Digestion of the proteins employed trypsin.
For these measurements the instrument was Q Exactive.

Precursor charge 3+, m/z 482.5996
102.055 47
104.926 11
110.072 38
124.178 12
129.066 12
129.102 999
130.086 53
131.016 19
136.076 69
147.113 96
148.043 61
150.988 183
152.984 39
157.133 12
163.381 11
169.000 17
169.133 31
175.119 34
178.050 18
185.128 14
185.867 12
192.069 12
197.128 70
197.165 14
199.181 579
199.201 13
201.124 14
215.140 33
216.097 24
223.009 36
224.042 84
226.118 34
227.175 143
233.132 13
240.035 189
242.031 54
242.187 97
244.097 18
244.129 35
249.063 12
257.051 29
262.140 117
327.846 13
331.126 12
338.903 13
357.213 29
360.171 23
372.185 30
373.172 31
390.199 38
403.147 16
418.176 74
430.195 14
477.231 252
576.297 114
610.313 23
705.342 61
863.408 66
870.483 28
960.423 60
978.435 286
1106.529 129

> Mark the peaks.
129.102: y(1)-H2O, 199.181: a(2), 978.435: y(9), 477.231: y(4), 227.175: b(2), 1106.529: y(10), 262.140: y(2), 576.297: y(5), 242.187: int LK, 147.113: y(1), 863.408: y(8), 705.342: y(6), 960.423: y(9)-H2O, 130.086: y(1)-NH3, 102.055: imm E, 390.199: y(3), 244.129: y(2)-H2O, 373.172: y(3)-NH3, 372.185: y(3)-H2O, 357.213: int LKD, 216.097: int SQ, 610.313: y(11) 2+, 403.147: int DGTE, 430.195: int VSQD, 331.126: int SQD

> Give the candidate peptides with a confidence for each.
LLLKDGTEVSQDK - 99%

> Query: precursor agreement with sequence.
That is an error of -0.2 ppm, since the calculated m/z is 482.5997.

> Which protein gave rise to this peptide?
ATP-dependent Clp protease ATP-binding subunit ClpX (clpX, P50866), residues 405 to 417.

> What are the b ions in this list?
b2.